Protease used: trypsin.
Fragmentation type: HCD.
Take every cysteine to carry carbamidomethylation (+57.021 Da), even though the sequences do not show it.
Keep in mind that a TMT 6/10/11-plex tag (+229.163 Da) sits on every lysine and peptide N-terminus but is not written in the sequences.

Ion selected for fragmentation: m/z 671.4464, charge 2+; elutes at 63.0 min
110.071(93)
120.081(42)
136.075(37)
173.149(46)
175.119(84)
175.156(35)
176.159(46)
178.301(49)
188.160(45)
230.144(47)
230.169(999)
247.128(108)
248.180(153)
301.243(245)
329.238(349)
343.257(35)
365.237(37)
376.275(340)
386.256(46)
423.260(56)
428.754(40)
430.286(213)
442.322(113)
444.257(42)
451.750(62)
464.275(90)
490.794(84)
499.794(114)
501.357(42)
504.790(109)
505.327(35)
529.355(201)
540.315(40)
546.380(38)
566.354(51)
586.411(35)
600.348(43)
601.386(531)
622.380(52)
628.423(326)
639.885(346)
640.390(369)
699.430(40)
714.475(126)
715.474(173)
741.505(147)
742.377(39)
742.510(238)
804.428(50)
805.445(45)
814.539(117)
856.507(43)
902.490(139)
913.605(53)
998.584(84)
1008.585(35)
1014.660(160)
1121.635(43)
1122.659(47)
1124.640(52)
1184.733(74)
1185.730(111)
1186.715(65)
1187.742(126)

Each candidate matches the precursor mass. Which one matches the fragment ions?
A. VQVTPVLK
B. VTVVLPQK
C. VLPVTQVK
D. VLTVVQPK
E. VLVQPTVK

B. Matching b and y ions: 2 for A, 8 for B, 3 for C, 5 for D and 3 for E.

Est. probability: 95%
Marked peaks: [(230.169, "whole tag"), (601.386, "y(3)+"), (329.238, "b(1)+"), (376.275, "y(1)+"), (628.423, "b(4)+"), (301.243, "a(1)+"), (430.286, "b(2)+"), (529.355, "b(3)+"), (741.505, "b(5)+"), (714.475, "y(4)+"), (501.357, "a(3)+")]